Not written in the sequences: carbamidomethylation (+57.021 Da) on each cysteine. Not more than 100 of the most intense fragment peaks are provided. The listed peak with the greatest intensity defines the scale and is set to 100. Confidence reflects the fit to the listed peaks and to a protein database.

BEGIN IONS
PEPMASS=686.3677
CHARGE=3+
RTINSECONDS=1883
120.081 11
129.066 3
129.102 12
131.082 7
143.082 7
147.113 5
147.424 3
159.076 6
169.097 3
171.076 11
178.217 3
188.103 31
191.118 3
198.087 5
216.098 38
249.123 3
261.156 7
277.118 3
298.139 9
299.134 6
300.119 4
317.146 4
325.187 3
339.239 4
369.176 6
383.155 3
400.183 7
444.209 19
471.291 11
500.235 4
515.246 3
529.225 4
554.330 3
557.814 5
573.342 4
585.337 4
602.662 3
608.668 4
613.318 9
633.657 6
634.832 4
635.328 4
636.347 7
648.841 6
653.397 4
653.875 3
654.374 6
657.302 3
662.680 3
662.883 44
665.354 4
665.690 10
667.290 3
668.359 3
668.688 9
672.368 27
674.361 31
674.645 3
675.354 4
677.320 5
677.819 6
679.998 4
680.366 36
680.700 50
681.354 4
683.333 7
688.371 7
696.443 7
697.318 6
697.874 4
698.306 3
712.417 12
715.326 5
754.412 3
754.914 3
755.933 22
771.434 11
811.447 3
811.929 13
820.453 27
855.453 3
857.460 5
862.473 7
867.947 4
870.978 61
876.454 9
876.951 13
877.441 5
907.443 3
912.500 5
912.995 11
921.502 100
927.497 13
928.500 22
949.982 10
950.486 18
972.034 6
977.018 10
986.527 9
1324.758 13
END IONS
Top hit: NTTTESVPLKNTVSNPLNK
Reliability: 0.99
Molecular formula: C87H149N25O32
Monoisotopic mass: 2056.0800 Da
Precursor error: +0.6 ppm
Bonds covered: 15 of 18
Precursor neutral mass: 2056.081 Da
Annotation: 147.113 is y1, 261.156 is y2, 131.082 is y2(2+), 471.291 is y4, 585.337 is y5, 672.368 is y6, 771.434 is y7, 986.527 is y9, 557.814 is y10(2+), 1324.758 is y12, 662.883 is y12(2+), 712.417 is y13(2+), 755.933 is y14(2+), 820.453 is y15(2+), 870.978 is y16(2+), 921.502 is y17(2+), 972.034 is y18(2+), 216.098 is b2, 317.146 is b3, 129.102 is y1-H2O, 754.412 is y7-NH3, 855.453 is y8-NH3, 653.875 is y12-H2O(2+), 654.374 is y12-NH3(2+), 811.447 is y15-H2O(2+), 862.473 is y16-NH3(2+), 912.500 is y17-H2O(2+), 912.995 is y17-NH3(2+), 198.087 is b2-H2O, 299.134 is b3-H2O, 300.119 is b3-NH3, 400.183 is b4-H2O, 529.225 is b5-H2O, 715.326 is b7-H2O, 634.832 is b12-H2O(2+), 188.103 is a2, 680.366 is p-H2O(3+), 325.187 is internal NPL, 339.239 is internal PLK, 554.330 is internal PLKNT, 653.397 is internal PLKNTV, 635.328 is b12-H2O(2+)+i, 680.700 is p-H2O(3+)+i

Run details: The sample: run type: standard. Fragmentation used: HCD. Material: synthetic peptides.